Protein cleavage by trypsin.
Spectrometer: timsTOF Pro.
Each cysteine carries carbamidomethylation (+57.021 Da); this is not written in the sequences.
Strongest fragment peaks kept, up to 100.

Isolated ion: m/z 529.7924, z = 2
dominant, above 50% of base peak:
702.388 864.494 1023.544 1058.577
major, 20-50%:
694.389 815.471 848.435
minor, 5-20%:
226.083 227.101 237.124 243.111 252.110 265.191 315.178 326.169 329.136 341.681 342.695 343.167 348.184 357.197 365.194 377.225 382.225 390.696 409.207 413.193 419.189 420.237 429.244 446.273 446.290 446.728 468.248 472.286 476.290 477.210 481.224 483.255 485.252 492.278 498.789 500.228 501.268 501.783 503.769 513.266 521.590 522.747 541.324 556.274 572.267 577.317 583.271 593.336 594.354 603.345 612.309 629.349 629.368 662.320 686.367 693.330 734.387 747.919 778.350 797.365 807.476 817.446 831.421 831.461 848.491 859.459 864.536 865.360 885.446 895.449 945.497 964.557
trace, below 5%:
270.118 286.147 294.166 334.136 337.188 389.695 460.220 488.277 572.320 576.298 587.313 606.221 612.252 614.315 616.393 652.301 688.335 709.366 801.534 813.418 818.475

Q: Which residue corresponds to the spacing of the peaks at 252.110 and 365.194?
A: The spacing comes out at 113.084. That corresponds to leucine or isoleucine (L/I), residue mass 113.084.

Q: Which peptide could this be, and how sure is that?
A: GHGLTFTIGR
Match confidence: 99%
Other candidates: -

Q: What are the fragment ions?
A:
864.494	y8
1058.577	prec
694.389	y6
446.273	y4
593.336	y5
807.476	y7
252.110	b3
492.278	y9-H2O^2
429.244	y4-NH3
365.194	b4
Apparently also in the isolation window: NQLPEVMVK/2 at m/z 529.29, with b2 243.111, y3 377.225, y4 476.290, y6 702.388, y7 815.471